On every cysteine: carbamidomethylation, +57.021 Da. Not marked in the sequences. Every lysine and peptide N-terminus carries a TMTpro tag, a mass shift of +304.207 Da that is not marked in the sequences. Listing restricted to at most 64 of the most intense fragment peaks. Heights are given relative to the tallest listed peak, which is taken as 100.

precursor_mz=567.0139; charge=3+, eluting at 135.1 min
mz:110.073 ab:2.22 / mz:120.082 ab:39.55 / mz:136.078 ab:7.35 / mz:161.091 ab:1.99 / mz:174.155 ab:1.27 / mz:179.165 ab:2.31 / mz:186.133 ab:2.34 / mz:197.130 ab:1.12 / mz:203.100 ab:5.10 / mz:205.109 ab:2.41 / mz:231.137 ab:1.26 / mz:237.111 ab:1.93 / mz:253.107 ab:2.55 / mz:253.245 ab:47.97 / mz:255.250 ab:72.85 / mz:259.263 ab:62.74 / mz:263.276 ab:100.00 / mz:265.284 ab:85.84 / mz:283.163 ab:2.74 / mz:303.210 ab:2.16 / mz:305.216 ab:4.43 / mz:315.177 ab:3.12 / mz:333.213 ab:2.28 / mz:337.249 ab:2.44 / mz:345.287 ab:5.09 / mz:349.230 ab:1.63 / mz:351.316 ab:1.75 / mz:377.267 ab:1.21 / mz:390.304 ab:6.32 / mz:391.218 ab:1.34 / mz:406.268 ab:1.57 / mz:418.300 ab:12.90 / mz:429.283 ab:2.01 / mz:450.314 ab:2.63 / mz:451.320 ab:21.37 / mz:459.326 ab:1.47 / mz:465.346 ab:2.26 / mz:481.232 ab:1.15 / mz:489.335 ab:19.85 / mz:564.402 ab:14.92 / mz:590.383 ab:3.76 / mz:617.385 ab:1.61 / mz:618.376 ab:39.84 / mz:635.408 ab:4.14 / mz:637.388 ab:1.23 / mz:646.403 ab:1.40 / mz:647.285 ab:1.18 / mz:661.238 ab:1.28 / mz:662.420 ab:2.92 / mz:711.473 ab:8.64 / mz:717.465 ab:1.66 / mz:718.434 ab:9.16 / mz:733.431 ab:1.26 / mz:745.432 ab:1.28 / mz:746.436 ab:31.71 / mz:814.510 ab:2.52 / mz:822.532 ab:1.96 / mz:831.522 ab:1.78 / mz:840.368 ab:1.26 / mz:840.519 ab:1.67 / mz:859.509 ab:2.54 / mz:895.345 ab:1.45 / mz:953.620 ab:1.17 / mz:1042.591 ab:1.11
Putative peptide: LAEQLEFIK - 0.99
Formula: C67[13C]14H133N13[15N]4O21
Backbone bonds with an ion: 8 of 8
Precursor neutral mass: 1698.020 Da
Peptide ends: one end was not made by the enzyme
Order taken from the database: none
Fragment ions: 120.082 imm F, 305.216 cleaved tag, 390.304 a1, 418.300 b1, 451.320 y1, 489.335 b2, 564.402 y2, 590.383 a3, 618.376 b3, 711.473 y3, 746.436 b4, 831.522 a5, 840.519 y4, 859.509 b5

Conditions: This sample is of Cricetulus griseus origin. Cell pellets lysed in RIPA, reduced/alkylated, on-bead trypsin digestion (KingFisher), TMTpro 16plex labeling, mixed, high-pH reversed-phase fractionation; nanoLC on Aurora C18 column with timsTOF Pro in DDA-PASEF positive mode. Sample conditions: run type: fraction series; strain: CHO-K1 GS; material: cells; extract: tryptic peptides, high pH reversed-phase fraction; fraction: fraction 3. Protease for the digest: trypsin. Which instrument? timsTOF Pro.